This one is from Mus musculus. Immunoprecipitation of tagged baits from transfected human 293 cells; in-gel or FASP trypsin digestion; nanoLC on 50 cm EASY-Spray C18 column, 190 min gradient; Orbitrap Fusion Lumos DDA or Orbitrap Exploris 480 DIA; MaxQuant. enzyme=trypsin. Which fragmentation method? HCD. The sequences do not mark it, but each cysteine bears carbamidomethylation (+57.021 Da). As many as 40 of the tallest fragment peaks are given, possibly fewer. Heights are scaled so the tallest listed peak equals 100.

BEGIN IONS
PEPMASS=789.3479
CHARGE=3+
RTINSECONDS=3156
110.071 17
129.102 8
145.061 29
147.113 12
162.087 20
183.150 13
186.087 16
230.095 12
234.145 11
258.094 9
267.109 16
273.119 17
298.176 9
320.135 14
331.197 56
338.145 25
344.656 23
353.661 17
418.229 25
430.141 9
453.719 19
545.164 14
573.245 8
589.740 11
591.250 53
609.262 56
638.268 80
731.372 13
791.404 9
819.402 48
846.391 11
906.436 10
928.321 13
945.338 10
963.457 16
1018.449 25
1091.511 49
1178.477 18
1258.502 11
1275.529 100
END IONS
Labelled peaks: 1275.529 y12, 638.268 y12²⁺, 609.262 b6, 331.197 y3, 591.250 b6-H2O, 1091.511 b11, 819.402 b8, 145.061 internal SG, 338.145 b3, 1018.449 y10, 418.229 y4, 344.656 b7-H2O²⁺, 453.719 b9²⁺, 1178.477 y11, 353.661 b7²⁺, 273.119 internal SGQ, 110.071 imm(H), 963.457 b10, 186.087 internal GQ, 267.109 b2, 545.164 internal PCGDD, 320.135 b3-H2O, 731.372 y7, 147.113 y1, 1258.502 y12-NH3, 846.391 y8, 234.145 y2, 589.740 y11²⁺, 906.436 b9, 430.141 internal PCGD, 791.404 a8, 298.176 internal SPL, 129.102 y1-H2O
Possible sequences:
1. HEAPSSPLSGQPCGDDQNASPSK: 50%
2. HEAPSSPISGQPCGDDQNASPSK: 50%
I/L variants: identical fragment masses.
Neutral mass: 2365.022 Da